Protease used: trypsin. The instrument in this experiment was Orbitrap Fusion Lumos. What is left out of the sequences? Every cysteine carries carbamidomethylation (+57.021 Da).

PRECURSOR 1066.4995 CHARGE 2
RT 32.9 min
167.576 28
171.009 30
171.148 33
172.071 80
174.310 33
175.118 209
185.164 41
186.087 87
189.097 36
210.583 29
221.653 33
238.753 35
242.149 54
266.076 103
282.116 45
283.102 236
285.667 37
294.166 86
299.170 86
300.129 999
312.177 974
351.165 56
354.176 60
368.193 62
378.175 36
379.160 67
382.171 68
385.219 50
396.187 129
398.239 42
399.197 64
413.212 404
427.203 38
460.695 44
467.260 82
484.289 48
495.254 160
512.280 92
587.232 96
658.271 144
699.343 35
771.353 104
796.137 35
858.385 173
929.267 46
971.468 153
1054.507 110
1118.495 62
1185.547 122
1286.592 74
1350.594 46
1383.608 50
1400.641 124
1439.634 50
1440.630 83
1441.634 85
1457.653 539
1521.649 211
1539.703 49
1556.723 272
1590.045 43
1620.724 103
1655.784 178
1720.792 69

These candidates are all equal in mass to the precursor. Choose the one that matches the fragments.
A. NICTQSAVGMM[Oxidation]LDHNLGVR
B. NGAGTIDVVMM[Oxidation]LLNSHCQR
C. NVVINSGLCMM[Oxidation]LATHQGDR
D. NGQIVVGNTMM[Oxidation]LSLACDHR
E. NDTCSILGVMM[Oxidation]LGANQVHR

D, peptide NGQIVVGNTMM[Oxidation]LSLACDHR. The counts of b and y ions that match are 1 for A, 3 for B, 1 for C, 16 for D and 2 for E.

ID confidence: 90%
Competing matches: NGQIVVGNTM[Oxidation]MLSLACDHR 5%
Ions assigned for the first candidate: 175.118 [y1], 312.177 [y2], 427.203 [y3], 587.232 [y4], 658.271 [y5], 771.353 [y6], 858.385 [y7], 971.468 [y8], 1118.495 [y9], 1350.594 [y11], 1521.649 [y13], 1620.724 [y14], 172.071 [b2], 300.129 [b3], 413.212 [b4], 512.280 [b5], 294.166 [y2-H2O], 1054.507 [y9-CH4SO], 1185.547 [y10-CH4SO], 1286.592 [y11-CH4SO], 1400.641 [y12-CH4SO], 1457.653 [y13-CH4SO], 1556.723 [y14-CH4SO], 1655.784 [y15-CH4SO], 282.116 [b3-H2O], 283.102 [b3-NH3], 396.187 [b4-NH3], 495.254 [b5-NH3], 385.219 [a4], 484.289 [a5], 186.087 [int GQ], 242.149 [int QI], 299.170 [int GQI], 398.239 [int GQIV]